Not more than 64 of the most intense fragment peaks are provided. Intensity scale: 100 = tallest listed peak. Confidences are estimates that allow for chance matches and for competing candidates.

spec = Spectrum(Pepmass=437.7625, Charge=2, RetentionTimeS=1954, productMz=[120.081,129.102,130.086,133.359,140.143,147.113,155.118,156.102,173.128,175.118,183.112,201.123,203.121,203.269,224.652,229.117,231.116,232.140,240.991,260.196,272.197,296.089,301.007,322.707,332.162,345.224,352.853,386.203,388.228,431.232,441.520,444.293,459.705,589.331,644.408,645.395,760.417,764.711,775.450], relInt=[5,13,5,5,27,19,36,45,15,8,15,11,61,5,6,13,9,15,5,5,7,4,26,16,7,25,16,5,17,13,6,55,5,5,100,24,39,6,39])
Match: VMK[+72.0211]VLGR
ID confidence: 90%
Close rivals: none found
Modifications: lactylation on K3; Formula: C38H71N11O10S; Monoisotopic mass: 873.5106 Da; Mass error: -0.2 ppm; Cleavages seen: 6 of 6; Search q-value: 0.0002; Measured neutral mass: 873.510 Da; Order taken from the database: none
Fragment matches: 175.118 y1, 232.140 y2, 345.224 y3, 444.293 y4, 644.408 y5, 322.707 y5^2, 775.450 y6, 388.228 y6^2, 231.116 b2, 431.232 b3, 203.121 a2, 332.162 int(MK[+72.0211])

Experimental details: organism=Frankliniella sp. BIOUG14947-G11. Proteins were proteolysed with trypsin. Instrument = Q Exactive HF; fragmentation = HCD.